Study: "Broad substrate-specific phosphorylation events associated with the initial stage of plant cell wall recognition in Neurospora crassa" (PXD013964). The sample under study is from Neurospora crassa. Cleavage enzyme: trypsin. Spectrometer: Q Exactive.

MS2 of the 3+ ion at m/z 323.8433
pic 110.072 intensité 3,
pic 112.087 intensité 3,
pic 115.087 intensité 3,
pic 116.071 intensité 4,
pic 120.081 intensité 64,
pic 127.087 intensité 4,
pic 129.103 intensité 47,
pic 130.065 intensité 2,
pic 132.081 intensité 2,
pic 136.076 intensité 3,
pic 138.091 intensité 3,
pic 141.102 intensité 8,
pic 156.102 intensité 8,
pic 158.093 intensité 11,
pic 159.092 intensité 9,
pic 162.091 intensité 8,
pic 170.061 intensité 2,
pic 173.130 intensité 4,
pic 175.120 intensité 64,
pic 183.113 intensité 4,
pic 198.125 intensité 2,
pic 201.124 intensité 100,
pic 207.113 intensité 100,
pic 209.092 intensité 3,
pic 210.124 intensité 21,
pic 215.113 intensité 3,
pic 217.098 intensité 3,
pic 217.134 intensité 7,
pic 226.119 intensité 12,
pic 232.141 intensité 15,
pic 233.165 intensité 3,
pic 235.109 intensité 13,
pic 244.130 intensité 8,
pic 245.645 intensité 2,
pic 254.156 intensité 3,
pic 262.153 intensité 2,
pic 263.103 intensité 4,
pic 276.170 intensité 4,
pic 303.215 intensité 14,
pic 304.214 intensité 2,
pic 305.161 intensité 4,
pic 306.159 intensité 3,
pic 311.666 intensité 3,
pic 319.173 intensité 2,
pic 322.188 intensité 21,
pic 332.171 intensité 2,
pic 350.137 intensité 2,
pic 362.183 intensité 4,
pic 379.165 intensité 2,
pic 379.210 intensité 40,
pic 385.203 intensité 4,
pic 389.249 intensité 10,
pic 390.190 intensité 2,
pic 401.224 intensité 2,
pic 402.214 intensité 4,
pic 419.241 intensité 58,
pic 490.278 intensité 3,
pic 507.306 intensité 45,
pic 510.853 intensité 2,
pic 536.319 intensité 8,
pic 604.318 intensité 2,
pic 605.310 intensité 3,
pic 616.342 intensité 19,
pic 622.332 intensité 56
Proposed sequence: ISFDKFGR
Match confidence: 0.99
PTMs: none
Matched intensity: 65%
Backbone bonds with an ion: 6 of 7
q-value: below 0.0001
Organism: Neurospora crassa
Order not fixed by the main ion series: I1-S2
Peak annotations: 112.087 immonium R-NH3, 120.081 immonium F, 158.093 y1-NH3, 173.130 a2, 175.120 y1, 183.113 b2-H2O, 201.124 b2, 207.113 int. SF-CO, 215.113 y2-NH3, 217.098 int. SF-H2O, 232.141 y2, 235.109 int. SF, 244.130 int. DK, 245.645 y4-NH3(2+), 254.156 y4(2+), 263.103 int. FD, 276.170 int. KF, 311.666 y5(2+), 350.137 int. SFD, 362.183 y3-NH3, 379.210 y3, 385.203 y6(2+), 490.278 y4-NH3, 507.306 y4, 604.318 y5-H2O, 605.310 y5-NH3, 622.332 y5